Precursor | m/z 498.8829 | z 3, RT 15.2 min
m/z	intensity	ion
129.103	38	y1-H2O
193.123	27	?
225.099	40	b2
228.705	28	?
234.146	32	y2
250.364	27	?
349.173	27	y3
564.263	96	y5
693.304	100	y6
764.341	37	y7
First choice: SHSSSASSAESQDSK
Confidence: highly likely
Mods: none | Formula: C56H91N19O29 | Monoisotopic mass: 1493.6230 Da | Explained intensity: 82% | Order not shown by the fragments: S1-H2, S3-S8, S11-Q12, S14-K15

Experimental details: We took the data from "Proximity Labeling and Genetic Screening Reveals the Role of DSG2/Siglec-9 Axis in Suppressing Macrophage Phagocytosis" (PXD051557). Sample species: Homo sapiens. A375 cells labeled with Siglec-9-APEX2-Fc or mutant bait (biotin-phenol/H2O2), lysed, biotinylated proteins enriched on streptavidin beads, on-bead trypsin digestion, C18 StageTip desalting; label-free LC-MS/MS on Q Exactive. Sample details: strain: A375 melanoma cell line; material: cells; extract: streptavidin enrichment of biotinylated proteins. The proteins had been digested by trypsin. Data were collected with HCD fragmentation on Q Exactive.